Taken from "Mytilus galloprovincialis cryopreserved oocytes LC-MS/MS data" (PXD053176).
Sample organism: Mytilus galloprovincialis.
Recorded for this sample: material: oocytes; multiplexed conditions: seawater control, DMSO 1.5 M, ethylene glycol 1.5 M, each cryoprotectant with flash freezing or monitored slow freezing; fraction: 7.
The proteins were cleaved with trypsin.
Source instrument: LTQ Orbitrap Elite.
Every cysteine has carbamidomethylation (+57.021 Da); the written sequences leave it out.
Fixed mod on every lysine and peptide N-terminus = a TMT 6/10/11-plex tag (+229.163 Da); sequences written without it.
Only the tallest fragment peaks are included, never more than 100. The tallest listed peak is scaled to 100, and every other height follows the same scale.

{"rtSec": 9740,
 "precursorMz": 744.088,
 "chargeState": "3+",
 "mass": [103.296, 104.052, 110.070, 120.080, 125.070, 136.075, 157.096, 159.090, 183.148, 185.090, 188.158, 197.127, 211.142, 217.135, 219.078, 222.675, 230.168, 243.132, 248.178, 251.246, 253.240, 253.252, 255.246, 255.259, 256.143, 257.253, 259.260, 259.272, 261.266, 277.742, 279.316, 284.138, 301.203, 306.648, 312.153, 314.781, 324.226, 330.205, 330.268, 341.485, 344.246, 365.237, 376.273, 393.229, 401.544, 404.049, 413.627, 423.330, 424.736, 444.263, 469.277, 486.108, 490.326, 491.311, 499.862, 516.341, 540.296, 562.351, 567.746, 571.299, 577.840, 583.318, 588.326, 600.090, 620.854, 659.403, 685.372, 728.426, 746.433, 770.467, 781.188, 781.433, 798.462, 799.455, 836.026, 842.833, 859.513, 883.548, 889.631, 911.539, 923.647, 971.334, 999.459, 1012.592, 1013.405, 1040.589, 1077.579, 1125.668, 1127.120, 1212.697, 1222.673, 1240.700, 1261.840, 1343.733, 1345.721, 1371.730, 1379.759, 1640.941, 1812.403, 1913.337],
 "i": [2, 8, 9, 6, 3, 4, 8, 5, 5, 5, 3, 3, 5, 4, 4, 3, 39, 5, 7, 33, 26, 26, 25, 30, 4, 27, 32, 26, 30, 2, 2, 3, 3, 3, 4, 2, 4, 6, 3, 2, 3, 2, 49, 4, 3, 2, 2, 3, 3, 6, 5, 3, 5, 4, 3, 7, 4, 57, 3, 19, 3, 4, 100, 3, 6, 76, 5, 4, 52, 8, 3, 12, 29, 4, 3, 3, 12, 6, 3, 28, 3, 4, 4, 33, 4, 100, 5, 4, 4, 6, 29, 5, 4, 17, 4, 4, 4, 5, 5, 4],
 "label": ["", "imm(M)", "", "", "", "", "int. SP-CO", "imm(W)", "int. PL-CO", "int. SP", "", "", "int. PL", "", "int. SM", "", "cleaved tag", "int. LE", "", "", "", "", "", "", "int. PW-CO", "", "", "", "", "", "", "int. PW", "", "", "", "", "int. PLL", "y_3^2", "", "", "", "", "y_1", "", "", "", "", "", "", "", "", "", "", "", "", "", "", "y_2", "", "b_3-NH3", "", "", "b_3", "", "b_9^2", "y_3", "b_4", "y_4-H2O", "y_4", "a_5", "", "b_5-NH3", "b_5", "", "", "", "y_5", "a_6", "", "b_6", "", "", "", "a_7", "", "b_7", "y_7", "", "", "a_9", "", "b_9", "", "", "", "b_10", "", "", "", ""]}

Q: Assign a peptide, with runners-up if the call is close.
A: RSDPLLEISMISPWK
Estimated probability: 0.99

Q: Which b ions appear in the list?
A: b3, b4, b5, b6, b7, b9 and b10.

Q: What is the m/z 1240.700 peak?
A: Peak at m/z 1240.700, assigned b_9: the first 9 residues (RSDPLLEIS), charge 1+.

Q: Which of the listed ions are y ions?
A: y1, y2, y3, y4, y5 and y7.